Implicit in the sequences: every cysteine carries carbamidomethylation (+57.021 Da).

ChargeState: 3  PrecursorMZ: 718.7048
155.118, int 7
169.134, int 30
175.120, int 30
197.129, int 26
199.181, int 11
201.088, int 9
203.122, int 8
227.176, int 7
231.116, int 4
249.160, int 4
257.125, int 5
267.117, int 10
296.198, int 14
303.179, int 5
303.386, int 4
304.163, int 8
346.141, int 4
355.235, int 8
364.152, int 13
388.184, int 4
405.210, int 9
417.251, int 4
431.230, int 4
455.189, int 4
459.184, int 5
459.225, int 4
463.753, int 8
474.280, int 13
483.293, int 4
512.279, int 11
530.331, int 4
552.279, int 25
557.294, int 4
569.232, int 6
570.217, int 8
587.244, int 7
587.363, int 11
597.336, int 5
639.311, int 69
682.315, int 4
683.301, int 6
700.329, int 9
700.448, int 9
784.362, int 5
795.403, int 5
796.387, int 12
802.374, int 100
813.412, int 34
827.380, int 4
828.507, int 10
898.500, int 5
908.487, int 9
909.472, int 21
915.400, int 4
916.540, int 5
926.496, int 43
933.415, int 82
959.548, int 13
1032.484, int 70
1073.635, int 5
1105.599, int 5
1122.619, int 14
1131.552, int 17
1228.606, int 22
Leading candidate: LIQQNTDLPVVMYSFTER
Certainty: firm
Runners-up: none in contention
Theoretical neutral mass: 2153.0827 Da; Backbone bonds with an ion: 15 of 17; Measured neutral mass: 2153.093 Da; Stretches of unproven order: T6-D7
What each peak is: y6 802.374 | y7 933.415 | y8 1032.484 | y5 639.311 | b8 926.496 | b7 813.412 | PV-28 internal 169.134 | y1 175.120 | PV internal 197.129 | y4 552.279 | y10 1228.606 | b8-17 909.472 | y9 1131.552 | b10 1122.619 | PVV internal 296.198 | b7-17 796.387 | a2 199.181 | b8-18 908.487 | y3 405.210 | b3 355.235 | VM-28 internal 203.122 | y2 304.163 | b2 227.176 | QNTD internal 459.184 | b7-18 795.403 | y6-18 784.362 | a8 898.500 | b10-17 1105.599 | QQ internal 257.125 | b5 597.336 | b4 483.293 | y3-17 388.184 | VM internal 231.116 | y7-18 915.400

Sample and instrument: In terms of species, the sample is from Methanococcus maripaludis. Protease for the digest: trypsin. Which instrument and fragmentation? Q Exactive and HCD.